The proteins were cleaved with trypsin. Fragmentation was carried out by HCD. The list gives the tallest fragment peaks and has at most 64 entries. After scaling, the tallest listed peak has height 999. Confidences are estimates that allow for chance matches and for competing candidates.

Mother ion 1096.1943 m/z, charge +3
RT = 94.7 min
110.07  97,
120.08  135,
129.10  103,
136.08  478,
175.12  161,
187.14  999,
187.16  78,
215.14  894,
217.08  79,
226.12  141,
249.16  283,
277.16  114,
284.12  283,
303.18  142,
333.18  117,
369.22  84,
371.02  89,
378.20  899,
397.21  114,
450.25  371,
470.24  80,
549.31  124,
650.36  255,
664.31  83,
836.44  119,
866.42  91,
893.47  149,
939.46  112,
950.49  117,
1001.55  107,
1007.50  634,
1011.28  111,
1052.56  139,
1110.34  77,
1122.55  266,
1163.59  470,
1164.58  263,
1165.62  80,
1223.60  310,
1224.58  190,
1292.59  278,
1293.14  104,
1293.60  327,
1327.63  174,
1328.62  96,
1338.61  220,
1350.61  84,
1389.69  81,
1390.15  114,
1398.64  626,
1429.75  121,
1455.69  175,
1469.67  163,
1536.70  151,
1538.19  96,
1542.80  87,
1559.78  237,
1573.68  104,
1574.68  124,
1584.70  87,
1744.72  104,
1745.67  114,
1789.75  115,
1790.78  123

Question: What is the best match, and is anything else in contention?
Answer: TIYLPDC[+57.0215]RPLTVLC[+57.0215]DMDTDGGGWTVFQR
Certainty: 90%
Other contenders: none

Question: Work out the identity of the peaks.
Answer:
| m/z | ion |
|---|---|
| 120.08 | imm(F) |
| 136.08 | imm(Y) |
| 175.12 | y(1) |
| 187.14 | a(2) |
| 215.14 | b(2) |
| 217.08 | internal DT |
| 249.16 | internal IY-CO |
| 277.16 | internal IY |
| 303.18 | y(2) |
| 378.20 | b(3) |
| 450.25 | y(3) |
| 549.31 | y(4) |
| 650.36 | y(5) |
| 836.44 | y(6) |
| 893.47 | y(7) |
| 950.49 | y(8) |
| 1007.50 | y(9) |
| 1122.55 | y(10) |
| 1223.60 | y(11) |
| 1292.59 | y(22)²⁺ |
| 1338.61 | y(12) |
| 1398.64 | y(24)²⁺ |
| 1429.75 | b(12) |
| 1469.67 | y(13) |
| 1536.70 | y(26)²⁺ |
| 1584.70 | y(14) |
| 1744.72 | y(15) |

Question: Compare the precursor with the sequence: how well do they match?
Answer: The calculated m/z is 1096.1825, so the error is +10.8 ppm.

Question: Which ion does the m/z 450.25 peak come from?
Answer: The ion observed at m/z 450.25 is y(3). It represents the last 3 residues (FQR), charge 1+.

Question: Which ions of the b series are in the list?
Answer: b2, b3 and b12.